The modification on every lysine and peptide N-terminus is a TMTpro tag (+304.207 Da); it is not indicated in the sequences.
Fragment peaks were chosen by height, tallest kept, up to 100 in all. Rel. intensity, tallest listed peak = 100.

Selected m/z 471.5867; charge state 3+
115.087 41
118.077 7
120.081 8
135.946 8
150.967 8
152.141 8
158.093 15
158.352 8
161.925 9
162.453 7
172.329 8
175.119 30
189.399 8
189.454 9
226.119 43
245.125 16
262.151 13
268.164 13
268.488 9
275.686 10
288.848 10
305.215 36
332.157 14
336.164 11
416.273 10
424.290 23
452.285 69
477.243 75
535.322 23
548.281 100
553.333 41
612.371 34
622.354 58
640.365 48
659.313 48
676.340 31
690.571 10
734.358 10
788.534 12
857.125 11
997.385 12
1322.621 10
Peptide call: FTSPQAGASSR - confident
PTMs: only the fixed ones
Chemical formula: C54[13C]7H98N16[15N]2O20
Calculated mass: 1411.7380 Da
Mass error: +0.2 ppm
Matched intensity: 75%
Bond coverage: 8 of 10
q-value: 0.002
From protein: Cortactin-binding protein 2 (Cttnbp2, B9EJA2)
Position in protein: 496-506
Organism: Mus musculus
Annotated peaks:
* 120.081 = imm. F
* 158.093 = y1-NH3
* 175.119 = y1
* 226.119 = internal PQ
* 245.125 = y2-NH3
* 262.151 = y2
* 305.215 = whole tag
* 332.157 = y3-NH3
* 424.290 = a1
* 452.285 = b1
* 477.243 = y5
* 535.322 = b2-H2O
* 548.281 = y6
* 553.333 = b2
* 612.371 = a3
* 622.354 = b3-H2O
* 640.365 = b3
* 659.313 = y7-NH3
* 676.340 = y7

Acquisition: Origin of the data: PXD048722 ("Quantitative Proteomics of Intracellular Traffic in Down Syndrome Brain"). The sample originates from Mus musculus. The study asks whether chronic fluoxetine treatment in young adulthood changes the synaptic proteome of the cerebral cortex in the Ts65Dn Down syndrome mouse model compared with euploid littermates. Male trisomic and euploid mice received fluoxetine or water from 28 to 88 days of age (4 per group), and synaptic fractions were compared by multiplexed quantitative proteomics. Sample conditions: strain: Ts65Dn x B6C3F1 offspring; material: cerebral cortex synaptic fraction; extract: Triton-insoluble synaptic fraction. Proteins were cut into peptides with trypsin. Note that the instrument was Orbitrap Fusion.